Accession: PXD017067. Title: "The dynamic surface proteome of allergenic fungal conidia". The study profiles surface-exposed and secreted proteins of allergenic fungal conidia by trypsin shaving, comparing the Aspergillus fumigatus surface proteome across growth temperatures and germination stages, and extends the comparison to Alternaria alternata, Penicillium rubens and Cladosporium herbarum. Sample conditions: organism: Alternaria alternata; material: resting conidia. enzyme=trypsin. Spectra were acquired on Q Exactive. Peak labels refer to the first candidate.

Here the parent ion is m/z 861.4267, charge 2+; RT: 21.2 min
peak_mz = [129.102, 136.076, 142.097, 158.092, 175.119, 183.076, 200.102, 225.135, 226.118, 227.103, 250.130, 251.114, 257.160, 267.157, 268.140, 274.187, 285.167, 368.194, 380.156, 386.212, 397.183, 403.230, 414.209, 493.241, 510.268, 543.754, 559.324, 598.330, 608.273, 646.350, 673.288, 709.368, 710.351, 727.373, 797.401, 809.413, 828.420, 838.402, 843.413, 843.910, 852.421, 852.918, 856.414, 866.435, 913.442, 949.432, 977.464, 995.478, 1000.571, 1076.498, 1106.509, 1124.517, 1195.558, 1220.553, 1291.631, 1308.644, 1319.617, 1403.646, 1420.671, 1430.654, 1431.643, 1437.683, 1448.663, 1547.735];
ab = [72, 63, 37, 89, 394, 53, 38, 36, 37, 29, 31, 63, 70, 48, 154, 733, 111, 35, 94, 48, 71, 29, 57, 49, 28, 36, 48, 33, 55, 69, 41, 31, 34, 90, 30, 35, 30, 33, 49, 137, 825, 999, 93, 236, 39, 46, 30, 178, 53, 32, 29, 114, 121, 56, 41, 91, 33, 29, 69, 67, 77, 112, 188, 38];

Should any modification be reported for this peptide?
No.

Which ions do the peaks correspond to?
y(1) +R = 175.119 | y(2) +V = 274.187 | y(3) +E = 403.230 | y(5) +GV = 559.324 | y(6) +S = 646.350 | y(7) +Y = 809.413 | y(8) +G = 866.435 | y(9) +E = 995.478 | y(10) +E = 1124.517 | y(11) +A = 1195.558 | y(12) +L = 1308.644 | y(13) +E = 1437.683 | y(14)++ +R = 797.401 | b(2) +QR = 285.167 | b(3) +E = 414.209 | b(5) +LA = 598.330 | b(6) +E = 727.373 | b(7) +E = 856.414 | b(8) +G = 913.442 | b(9) +Y = 1076.498 | b(11) +SG = 1220.553 | b(12) +V = 1319.617 | b(13) +E = 1448.663 | b(14) +V = 1547.735 | y(1)-NH3 = 158.092 | y(2)-NH3 = 257.160 | y(9)-H2O = 977.464 | y(10)-H2O = 1106.509 | b(2)-H2O = 267.157 | b(2)-NH3 = 268.140 | b(3)-NH3 = 397.183 | b(4)-NH3 = 510.268 | b(6)-H2O = 709.368 | b(6)-NH3 = 710.351 | b(7)-H2O = 838.402 | b(13)-H2O = 1430.654 | b(13)-NH3 = 1431.643 | a(3) = 386.212 | a(7) = 828.420 | a(12) = 1291.631 | a(13) = 1420.671 | prec-H2O++ = 852.421 | prec-NH3++ = 852.918 | Imm-Y = 136.076

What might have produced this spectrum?
QRELAEEGYSGVEVR [almost certain]